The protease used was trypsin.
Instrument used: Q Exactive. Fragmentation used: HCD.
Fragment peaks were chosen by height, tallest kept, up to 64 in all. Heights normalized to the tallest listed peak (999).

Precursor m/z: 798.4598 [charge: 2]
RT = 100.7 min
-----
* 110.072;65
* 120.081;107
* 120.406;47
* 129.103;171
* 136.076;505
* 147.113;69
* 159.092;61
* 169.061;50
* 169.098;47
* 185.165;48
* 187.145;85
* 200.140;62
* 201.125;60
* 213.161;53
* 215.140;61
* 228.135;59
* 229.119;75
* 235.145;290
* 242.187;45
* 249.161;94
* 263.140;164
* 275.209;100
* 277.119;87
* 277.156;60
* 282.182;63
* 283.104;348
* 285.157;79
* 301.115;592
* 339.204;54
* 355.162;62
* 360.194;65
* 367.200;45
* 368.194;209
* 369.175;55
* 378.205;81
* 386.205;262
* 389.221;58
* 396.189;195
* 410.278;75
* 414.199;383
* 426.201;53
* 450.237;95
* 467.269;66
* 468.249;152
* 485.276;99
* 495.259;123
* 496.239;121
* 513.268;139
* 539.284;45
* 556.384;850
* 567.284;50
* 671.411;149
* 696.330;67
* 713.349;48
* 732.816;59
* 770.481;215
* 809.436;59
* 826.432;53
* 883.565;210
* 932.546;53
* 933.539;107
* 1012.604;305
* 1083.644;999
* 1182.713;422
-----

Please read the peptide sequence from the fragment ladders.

The precursor ion (m/z 798.4598, charge 2+) has a neutral mass of 1594.905 Da.

y ladder as read from the C-terminus, with water plus a proton (19.018) as the base:
y1 147.113: +128.095 = K
y2 275.209: +128.096 = K
y? 556.384: +281.175 = an open gap
y? 671.411: +115.027 = D
y? 770.481: +99.070 = V
y? 883.565: +113.084 = L/I
y? 1012.604: +129.039 = E
y? 1083.644: +71.040 = A
y? 1182.713: +99.069 = V
Spacing between the final y ion and MH+: 413.20 = an open gap

b ions, from the N-terminus, starting at a proton (1.007):
b? 301.115: +300.108 = tentatively H + Y, or N + W, order unknown
b? 414.199: +113.084 = L/I
b? 513.268: +99.069 = V
b? 713.349: +200.081 = tentatively A + E, order unknown
b? 826.432: +113.083 = L/I

What the steps support is [300.108]LVAELVD[281.175]KK; they leave the rest open. L is written for L/I.

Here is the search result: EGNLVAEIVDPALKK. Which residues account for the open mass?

Gap 300.108 -> EGN (300.107)
Gap 281.175 -> PAL (281.174)
Its calculated mass is 1594.893 Da, and the precursor gives 1594.905.

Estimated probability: 0.99
Peak identities: 129.103 = y1-H2O, 147.113 = y1, 169.061 = b2-H2O, 169.098 = int. PA, 185.165 = int. LV-CO, 200.140 = int. NL-CO, 213.161 = int. LV, 228.135 = int. NL, 242.187 = int. LK, 275.209 = y2, 282.182 = int. PAL, 283.104 = b3-H2O, 285.157 = int. GNL, 301.115 = b3, 386.205 = a4, 396.189 = b4-H2O, 410.278 = int. PALK, 414.199 = b4, 485.276 = a5, 495.259 = b5-H2O, 496.239 = b5-NH3, 513.268 = b5, 556.384 = y5, 567.284 = b6-NH3, 671.411 = y6, 713.349 = b7, 770.481 = y7, 826.432 = b8, 883.565 = y8, 1012.604 = y9, 1083.644 = y10, 1182.713 = y11